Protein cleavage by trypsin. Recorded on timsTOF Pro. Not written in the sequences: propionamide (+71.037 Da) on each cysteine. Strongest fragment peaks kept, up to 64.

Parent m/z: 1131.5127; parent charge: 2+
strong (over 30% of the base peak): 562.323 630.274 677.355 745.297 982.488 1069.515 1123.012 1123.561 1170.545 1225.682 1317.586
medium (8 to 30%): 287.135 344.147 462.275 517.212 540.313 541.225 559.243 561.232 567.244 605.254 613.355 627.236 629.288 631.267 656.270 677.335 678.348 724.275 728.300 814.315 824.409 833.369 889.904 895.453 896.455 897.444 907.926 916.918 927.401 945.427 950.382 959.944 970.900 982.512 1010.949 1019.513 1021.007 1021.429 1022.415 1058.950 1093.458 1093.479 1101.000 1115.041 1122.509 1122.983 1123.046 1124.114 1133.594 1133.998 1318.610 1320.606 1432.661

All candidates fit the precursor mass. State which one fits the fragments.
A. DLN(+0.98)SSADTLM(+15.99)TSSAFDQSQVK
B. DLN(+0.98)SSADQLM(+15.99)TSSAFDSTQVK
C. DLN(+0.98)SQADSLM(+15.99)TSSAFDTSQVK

DLN(+0.98)SQADSLM(+15.99)TSSAFDTSQVK, candidate C. Count the b and y ions that match: 2 for A, 11 for B and 14 for C.

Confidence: strong, 95%
Assigned peaks:
562.323: y5
677.355: y6
824.409: y7
895.453: y8
982.488: y9
1069.515: y10
1170.545: y11
1317.586: y12
959.944: y18++
344.147: b3
559.243: b5
630.274: b6
745.297: b7
945.427: b9
907.926: y17-NH3++
541.225: b5-H2O
814.315: b8-H2O
927.401: b9-H2O
1122.509: prec-H2O++
1122.983: prec-NH3++
287.135: SQA internal
896.455: y8 isotope
1123.012: prec-H2O++ isotope